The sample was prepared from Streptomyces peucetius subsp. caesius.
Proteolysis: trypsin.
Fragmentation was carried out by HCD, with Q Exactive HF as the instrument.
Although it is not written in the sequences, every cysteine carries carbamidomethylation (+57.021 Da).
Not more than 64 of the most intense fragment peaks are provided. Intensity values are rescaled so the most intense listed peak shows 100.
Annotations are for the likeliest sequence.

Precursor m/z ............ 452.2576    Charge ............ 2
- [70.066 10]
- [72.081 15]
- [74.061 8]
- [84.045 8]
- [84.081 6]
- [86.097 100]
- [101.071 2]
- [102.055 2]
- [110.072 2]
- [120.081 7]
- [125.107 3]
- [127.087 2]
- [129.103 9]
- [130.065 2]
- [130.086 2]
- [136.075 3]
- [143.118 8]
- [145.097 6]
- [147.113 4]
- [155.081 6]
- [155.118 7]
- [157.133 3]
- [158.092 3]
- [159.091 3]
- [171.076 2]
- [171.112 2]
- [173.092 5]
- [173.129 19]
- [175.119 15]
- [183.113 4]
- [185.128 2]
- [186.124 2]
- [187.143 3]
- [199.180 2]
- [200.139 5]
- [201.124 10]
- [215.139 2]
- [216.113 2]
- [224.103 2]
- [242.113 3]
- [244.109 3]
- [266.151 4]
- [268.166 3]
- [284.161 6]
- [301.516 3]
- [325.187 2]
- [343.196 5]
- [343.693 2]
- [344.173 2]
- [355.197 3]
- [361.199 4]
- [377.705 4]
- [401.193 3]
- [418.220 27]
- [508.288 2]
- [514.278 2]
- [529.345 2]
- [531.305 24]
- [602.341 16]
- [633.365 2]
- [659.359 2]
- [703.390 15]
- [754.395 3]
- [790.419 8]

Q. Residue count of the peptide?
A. Residues: 8.

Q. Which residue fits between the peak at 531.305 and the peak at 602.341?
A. The separation is 71.036, consistent with alanine (A) at residue mass 71.037.

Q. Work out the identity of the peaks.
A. immonium T (74.06) | immonium L/I (86.10) | LG-CO internal (143.12) | TA-CO internal (145.10) | TA-H2O internal (155.08) | AL-CO internal (157.13) | y1-NH3 (158.09) | immonium W (159.09) | LG internal (171.11) | TA internal (173.09) | a2 (173.13) | y1 (175.12) | b2-H2O (183.11) | AL internal (185.13) | b2 (201.12) | GW-CO internal (216.11) | GW internal (244.11) | b3-H2O (284.16) | y6-H2O^2 (343.20) | y2-NH3 (344.17) | b4-H2O (355.20) | y2 (361.20) | y3-NH3 (401.19) | y3 (418.22) | y4-NH3 (514.28) | y4 (531.31) | y5 (602.34) | y6 (703.39) | y7 (790.42)

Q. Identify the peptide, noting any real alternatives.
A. LSTALGWR, probability 99%

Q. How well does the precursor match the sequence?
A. From the calculated m/z, 452.2560, an error of +3.6 ppm follows.

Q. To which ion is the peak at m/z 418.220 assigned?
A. m/z 418.220 is assigned as y3, that is, the last 3 residues (GWR), charge 1+.